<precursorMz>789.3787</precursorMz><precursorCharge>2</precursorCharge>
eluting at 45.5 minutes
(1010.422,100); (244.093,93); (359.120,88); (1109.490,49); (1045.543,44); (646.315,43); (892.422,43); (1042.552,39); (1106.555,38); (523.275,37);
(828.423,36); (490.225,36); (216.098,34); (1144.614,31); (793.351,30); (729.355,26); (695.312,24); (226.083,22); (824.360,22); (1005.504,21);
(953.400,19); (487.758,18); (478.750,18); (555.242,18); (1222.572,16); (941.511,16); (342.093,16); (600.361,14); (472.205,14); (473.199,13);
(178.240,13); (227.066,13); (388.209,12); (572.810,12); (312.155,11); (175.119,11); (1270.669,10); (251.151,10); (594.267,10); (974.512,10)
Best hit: NEDITIVM[Oxidation]GVNNDK
Estimated confidence: firm
PTMs: oxidation on M8
Formula: C64H108N18O26S
Monoisotopic mass: 1576.7403 Da
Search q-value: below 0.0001
Order not shown by the fragments: N1-E2, G9-V10, N11-K14
Ion assignments: [(490.225, "y4"), (646.315, "y6"), (793.351, "y7"), (892.422, "y8"), (1005.504, "y9"), (1106.555, "y10"), (244.093, "b2"), (359.120, "b3"), (472.205, "b4"), (473.199, "y4-17"), (729.355, "y7-64"), (828.423, "y8-64"), (941.511, "y9-64"), (1042.552, "y10-64"), (1270.669, "y12-64"), (226.083, "b2-18"), (227.066, "b2-17"), (342.093, "b3-17"), (555.242, "b5-18"), (216.098, "a2")]
Probably co-isolated: LHHLVETSGAVIVGEETC[Carbamidomethyl]TGTR, 3+, precursor 789.40. Ions: y1 175.119, b2 251.151, b3 388.209, y5 594.267, b5 600.361, y6 695.312, y7 824.360, y8 953.400, b9 974.512, y9 1010.422, b10 1045.543, y10 1109.490, b11 1144.614, y11 1222.572

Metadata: The sample is from Moorella thermoacetica ATCC 39073. Conditions of this sample: strain: ATCC 39073. Proteins were subjected to digestion with trypsin. Acquisition details: instrument Orbitrap Fusion Lumos, fragmentation HCD.